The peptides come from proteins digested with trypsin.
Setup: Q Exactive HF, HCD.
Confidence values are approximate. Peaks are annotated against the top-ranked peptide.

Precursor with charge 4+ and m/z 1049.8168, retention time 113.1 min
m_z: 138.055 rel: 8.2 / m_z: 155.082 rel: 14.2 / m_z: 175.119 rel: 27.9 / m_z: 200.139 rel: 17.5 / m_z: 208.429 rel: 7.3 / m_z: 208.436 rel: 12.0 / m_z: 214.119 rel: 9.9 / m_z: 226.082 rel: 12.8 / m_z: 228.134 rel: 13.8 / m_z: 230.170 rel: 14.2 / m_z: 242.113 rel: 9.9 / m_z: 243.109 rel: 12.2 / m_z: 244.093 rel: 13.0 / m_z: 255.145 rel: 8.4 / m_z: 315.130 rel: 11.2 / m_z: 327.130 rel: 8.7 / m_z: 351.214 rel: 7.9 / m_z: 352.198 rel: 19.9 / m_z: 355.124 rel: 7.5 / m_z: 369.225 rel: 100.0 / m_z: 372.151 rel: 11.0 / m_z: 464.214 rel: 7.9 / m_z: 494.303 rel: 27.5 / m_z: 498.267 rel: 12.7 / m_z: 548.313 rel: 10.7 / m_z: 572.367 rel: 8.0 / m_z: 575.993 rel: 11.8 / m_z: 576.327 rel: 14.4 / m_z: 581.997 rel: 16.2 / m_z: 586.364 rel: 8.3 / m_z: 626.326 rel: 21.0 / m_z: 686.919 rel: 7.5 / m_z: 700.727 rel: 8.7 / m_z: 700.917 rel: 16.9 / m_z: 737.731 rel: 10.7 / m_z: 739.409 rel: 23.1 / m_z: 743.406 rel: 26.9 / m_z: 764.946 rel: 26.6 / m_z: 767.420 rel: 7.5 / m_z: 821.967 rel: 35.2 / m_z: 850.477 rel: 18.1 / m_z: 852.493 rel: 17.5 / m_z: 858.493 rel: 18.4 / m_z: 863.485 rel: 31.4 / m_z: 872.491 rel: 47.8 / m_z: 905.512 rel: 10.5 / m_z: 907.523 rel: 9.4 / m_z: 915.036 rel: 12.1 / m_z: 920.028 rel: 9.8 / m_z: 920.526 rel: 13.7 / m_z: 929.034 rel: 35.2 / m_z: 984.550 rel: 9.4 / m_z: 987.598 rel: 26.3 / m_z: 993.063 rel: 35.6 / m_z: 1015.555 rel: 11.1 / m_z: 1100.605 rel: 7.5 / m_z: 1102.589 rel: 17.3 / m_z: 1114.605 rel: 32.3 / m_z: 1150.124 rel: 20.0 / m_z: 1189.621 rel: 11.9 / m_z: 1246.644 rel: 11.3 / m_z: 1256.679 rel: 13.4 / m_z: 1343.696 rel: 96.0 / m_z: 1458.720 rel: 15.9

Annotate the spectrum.
155.08 is int PG, 175.12 is y1+, 200.14 is int NL-CO, 214.12 is int VN, 226.08 is int NE-H2O, 228.13 is int NL, 230.17 is whole tag, 242.11 is int PGS, 243.11 is int QN, 244.09 is int NE, 255.15 is y2-NH3+, 315.13 is int NEA, 351.21 is y3-H2O+, 352.20 is y3-NH3+, 369.23 is y3+, 372.15 is int QNE, 494.30 is b4++, 498.27 is y4+, 548.31 is b10+++, 582.00 is b11+++, 586.36 is b6++, 626.33 is y5+, 700.92 is b8++, 739.41 is y6+, 743.41 is b15+++, 764.95 is b9++, 821.97 is b10++, 852.49 is y7+, 863.49 is b11-H2O++, 872.49 is b11++, 920.03 is b12-H2O++, 920.53 is b12-NH3++, 929.03 is b12++, 984.55 is b13-NH3++, 987.60 is b4+, 993.06 is b13++, 1015.56 is y8+, 1102.59 is y9+, 1114.61 is b15++, 1150.12 is b16++, 1189.62 is y10+, 1246.64 is y11+, 1256.68 is b18++, 1343.70 is y12+, 1458.72 is y13+

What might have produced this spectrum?
[TMT6plex]-K[TMT6plex]REDAITQQNTIQNEAVNLLDPGSSYLLQEPPR
Est. probability: 99%

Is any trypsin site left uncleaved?
Missed cleavage count: 2; located after K1 and R2.

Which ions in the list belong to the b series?
b4, b6, b8, b9, b10, b11, b12, b13, b15, b16 and b18.